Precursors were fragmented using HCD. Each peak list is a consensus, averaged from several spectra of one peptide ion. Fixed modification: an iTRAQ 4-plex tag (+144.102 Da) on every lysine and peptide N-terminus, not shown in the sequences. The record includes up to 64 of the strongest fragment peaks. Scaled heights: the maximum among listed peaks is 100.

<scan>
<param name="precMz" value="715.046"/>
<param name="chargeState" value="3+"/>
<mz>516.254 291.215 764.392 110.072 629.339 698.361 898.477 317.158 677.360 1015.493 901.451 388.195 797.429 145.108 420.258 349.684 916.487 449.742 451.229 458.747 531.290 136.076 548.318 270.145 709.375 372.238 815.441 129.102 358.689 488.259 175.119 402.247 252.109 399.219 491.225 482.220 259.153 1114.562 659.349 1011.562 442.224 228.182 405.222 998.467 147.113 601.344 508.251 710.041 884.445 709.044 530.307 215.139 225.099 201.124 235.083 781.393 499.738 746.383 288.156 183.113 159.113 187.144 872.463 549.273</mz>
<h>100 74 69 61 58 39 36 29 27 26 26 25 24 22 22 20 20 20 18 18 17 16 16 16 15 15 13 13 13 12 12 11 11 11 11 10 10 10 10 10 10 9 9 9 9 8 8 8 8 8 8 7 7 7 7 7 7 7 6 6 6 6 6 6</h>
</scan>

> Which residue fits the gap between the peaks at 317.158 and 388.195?
Difference 71.037, in line with alanine (A) (residue mass 71.037).

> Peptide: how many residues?
17 residues in total.

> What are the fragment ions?
mz,ion
110.072,immonium H
145.108,tag ion
183.113,IS-18 internal
187.144,TL-28 internal
201.124,IS internal
215.139,TL internal
225.099,HS internal
252.109,NH internal
270.145,SVT-18 internal
288.156,SVT internal
291.215,y1
317.158,b2
388.195,b3
402.247,y2-18
420.258,y2
442.224,y6-18^2+
451.229,y6^2+
488.259,a4
499.738,y7-17^2+
508.251,y7^2+
516.254,b4
530.307,y3-18
531.290,y3-17
548.318,y3
549.273,y8-17^2+
601.344,a5
629.339,b5
659.349,y4-18
677.360,y4
698.361,b6-18
709.044,parent-18^3+
709.375,parent-17^3+
746.383,y5-18
764.392,y5
797.429,b7-18
815.441,b7
898.477,b8-18
901.451,y6
916.487,b8
998.467,y7-17
1011.562,b9-18
1015.493,y7
1114.562,y8

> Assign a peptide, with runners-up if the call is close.
GDAQISVTLVNHSEQEK
Estimated confidence: 0.99
Not ruled out: none